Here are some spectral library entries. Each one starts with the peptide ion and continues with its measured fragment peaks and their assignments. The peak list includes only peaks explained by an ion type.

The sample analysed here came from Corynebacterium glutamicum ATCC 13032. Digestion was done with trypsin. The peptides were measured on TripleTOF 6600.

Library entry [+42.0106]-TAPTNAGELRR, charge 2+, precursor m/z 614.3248
<peak mz="112.087" i="182"/> (immonium R-NH3)
<peak mz="158.095" i="161"/> (y1-NH3)
<peak mz="175.122" i="999"/> (y1)
<peak mz="197.093" i="458"/> (b2-H2O)
<peak mz="313.152" i="209"/> (int PTN)
<peak mz="444.310" i="190"/> (y3)
<peak mz="456.259" i="182"/> (int GELR)
<peak mz="527.283" i="196"/> (b10^2)
<peak mz="630.367" i="200"/> (y5)
<peak mz="684.374" i="460"/> (y6-NH3)
<peak mz="701.403" i="156"/> (y6)
<peak mz="798.413" i="627"/> (y7-NH3)
<peak mz="815.456" i="178"/> (y7)
<peak mz="899.471" i="751"/> (y8-NH3)
<peak mz="916.507" i="226"/> (y8)
<peak mz="996.517" i="187"/> (y9-NH3)
<peak mz="1013.552" i="661"/> (y9)
ID confidence: secure, 99%